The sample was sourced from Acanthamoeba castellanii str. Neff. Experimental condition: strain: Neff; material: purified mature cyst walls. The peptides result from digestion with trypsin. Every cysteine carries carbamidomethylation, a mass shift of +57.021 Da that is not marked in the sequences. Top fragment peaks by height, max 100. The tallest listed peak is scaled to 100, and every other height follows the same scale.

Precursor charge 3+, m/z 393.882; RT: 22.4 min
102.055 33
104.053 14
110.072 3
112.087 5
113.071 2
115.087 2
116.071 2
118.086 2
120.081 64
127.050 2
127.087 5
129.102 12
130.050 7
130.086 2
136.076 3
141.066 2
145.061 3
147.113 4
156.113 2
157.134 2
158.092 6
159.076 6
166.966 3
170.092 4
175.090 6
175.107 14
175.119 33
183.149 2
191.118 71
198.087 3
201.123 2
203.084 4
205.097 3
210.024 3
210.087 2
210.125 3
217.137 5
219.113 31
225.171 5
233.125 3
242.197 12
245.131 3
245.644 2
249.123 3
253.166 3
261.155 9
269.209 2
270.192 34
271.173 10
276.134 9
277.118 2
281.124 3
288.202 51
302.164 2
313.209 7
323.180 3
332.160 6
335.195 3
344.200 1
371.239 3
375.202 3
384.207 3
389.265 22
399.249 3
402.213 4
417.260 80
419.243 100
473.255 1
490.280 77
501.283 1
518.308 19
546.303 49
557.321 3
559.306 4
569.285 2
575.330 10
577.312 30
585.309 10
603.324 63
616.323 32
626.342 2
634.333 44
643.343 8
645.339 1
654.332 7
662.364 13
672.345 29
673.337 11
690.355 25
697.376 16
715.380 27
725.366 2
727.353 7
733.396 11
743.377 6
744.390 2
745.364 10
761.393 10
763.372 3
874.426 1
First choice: RIFEGSAMLR
How sure: 99%
Could also be: none
Share of listed intensity explained: 75% | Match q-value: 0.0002 | Source protein: Ribosomal protein S4, putative (ACA1_365780, L8GLU0) | Protein positions: 61-70 | Species: Acanthamoeba castellanii | Neutral mass: 1178.624 Da | Stretches of unproven order: R1-I2
Identified fragments: 102.055 Imm-E; 104.053 Imm-M; 112.087 Imm-R-NH3; 120.081 Imm-F; 127.050 internal-GS-H2O; 127.087 b2-NH3++; 141.066 internal-SA-H2O; 145.061 internal-GS; 158.092 y1-NH3+; 159.076 internal-SA; 175.090 internal-AM-CO; 175.119 y1+; 203.084 internal-AM; 210.125 y3++; 217.137 internal-ML-CO; 242.197 a2+; 245.131 internal-ML; 245.644 y4++; 249.123 internal-FE-CO; 253.166 b2-NH3+; 270.192 b2+; 271.173 y2-NH3+; 277.118 internal-FE; 288.202 y2+; 302.164 b5++; 389.265 a3+; 399.249 b3-H2O+; 402.213 y3-NH3+; 417.260 b3+; 419.243 y3+; 473.255 y4-NH3+; 490.280 y4+; 518.308 a4+; 546.303 b4+; 559.306 y5-H2O+; 575.330 a5+; 577.312 y5+; 585.309 b5-H2O+; 603.324 b5+; 616.323 y6-H2O+; 634.333 y6+; 662.364 a6+; 672.345 b6-H2O+; 690.355 b6+; 733.396 a7+; 743.377 b7-H2O+; 745.364 y7-H2O+; 761.393 b7+; 763.372 y7+; 874.426 b8-H2O+